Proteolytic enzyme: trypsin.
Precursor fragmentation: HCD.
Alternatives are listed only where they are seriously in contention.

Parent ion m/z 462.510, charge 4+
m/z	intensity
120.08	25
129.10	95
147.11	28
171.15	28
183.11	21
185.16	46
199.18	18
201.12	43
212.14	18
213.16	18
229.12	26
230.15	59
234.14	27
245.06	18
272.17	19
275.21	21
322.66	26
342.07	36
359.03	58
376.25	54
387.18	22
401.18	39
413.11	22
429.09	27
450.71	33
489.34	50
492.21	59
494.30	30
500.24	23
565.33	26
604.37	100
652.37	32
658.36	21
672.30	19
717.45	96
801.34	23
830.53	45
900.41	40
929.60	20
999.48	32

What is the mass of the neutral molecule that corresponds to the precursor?
First m/z − 1.00728, then × 4: 1846.011 Da.

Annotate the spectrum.
y1 147.11, y2 275.21, y3 376.25, y4 489.34, y5 604.37, y6 717.45, y7 830.53, y8 929.60, b4 492.21, y1-H2O 129.10, b2-CH4SO 212.14, b6-H2O 672.30, b7-H2O 801.34, b7-H2O++ 401.18, b8-H2O 900.41, b8-H2O++ 450.71, b9-H2O 999.48, b9-H2O++ 500.24, internal-VI-CO 185.16, internal-EV-CO 201.12, internal-VI 213.16, internal-EV 229.12, internal-TK 230.15

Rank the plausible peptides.
KM(ox)SEPTEVVILDITKK - very strong, 99%